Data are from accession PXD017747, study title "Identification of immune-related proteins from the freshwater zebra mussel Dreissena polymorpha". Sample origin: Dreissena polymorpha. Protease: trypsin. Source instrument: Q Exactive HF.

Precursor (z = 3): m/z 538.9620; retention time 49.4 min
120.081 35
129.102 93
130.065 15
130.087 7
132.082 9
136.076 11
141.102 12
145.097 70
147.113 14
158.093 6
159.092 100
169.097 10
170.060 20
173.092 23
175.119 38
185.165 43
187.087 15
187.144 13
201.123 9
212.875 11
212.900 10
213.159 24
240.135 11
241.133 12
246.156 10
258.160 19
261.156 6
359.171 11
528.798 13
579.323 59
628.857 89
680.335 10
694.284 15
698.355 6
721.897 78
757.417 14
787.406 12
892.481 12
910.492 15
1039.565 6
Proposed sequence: TAWVTLRENNAIAR [0.99]
PTMs: none
Backbone bonds with an ion: 8 of 13
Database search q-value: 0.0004
Protein match: Choice-of-anchor I domain-containing protein (DPMN_115196, A0A9D4KM07)
Organism: Dreissena polymorpha
Observed mass: 1613.864 Da
Ions assigned: y1 175.119 | y2 246.156 | y7 787.406 | y9²⁺ 528.798 | y10²⁺ 579.323 | y11²⁺ 628.857 | y12²⁺ 721.897 | y13²⁺ 757.417 | b2 173.092 | b3 359.171 | y1-NH3 158.093 | y9-NH3 1039.565 | a2 145.097 | internal VT 201.123 | immonium W 159.092